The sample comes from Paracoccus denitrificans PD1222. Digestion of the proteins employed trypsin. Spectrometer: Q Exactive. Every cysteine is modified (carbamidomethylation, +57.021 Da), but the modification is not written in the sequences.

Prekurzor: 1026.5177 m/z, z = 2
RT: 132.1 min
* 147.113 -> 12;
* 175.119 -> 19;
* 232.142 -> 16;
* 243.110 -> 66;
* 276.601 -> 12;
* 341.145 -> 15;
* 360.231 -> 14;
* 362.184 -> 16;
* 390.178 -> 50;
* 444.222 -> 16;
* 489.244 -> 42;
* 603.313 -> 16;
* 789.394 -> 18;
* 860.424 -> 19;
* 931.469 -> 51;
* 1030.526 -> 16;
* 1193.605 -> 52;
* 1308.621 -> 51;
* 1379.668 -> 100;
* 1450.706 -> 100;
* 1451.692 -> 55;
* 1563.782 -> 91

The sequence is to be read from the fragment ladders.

The precursor ion at m/z 1026.5177 carries charge 2+, so its neutral mass is 2051.021 Da.

Reading the y ions from the C-terminus, with water plus a proton (19.018) as the start:
y1 175.119: +156.101 = R
y2 232.142: +57.023 = G
y ion 603.313: +371.171 = a gap of unknown composition
y ion 789.394: +186.081 = W
y ion 860.424: +71.030 = A
y ion 931.469: +71.045 = A
y ion 1030.526: +99.057 = V
y ion 1193.605: +163.079 = Y
y ion 1308.621: +115.016 = D
y ion 1379.668: +71.047 = A
y ion 1450.706: +71.038 = A
y ion 1563.782: +113.076 = L/I
Subtract the last y ion from the whole peptide (MH+): 488.25 = a gap of unknown composition

The b-ion series, read from the N-terminus, with a start of 1.007 (one proton):
b ion 243.110: +242.103 = possibly N + Q (order not shown)
b ion 390.178: +147.068 = F
b ion 489.244: +99.066 = V

These steps get as far as <gap 242.103>FVLAADYVAAW<gap 371.171>GR, leaving the gaps open. Read L as L or I.

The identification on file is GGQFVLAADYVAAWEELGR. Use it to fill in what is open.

Gap 242.103 -> GGQ (242.102)
Gap 371.171 -> EEL (371.169)
The whole peptide comes to 2051.011 Da, against 2051.021 measured.

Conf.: 99%
Assignments:
y1 175.12
y2 232.14
b3 243.11
int FVL 360.23
a4 362.18
b4 390.18
b5 489.24
y5 603.31
y6 789.39
y7 860.42
y8 931.47
y9 1030.53
y10 1193.61
y11 1308.62
y12 1379.67
y13 1450.71
y14 1563.78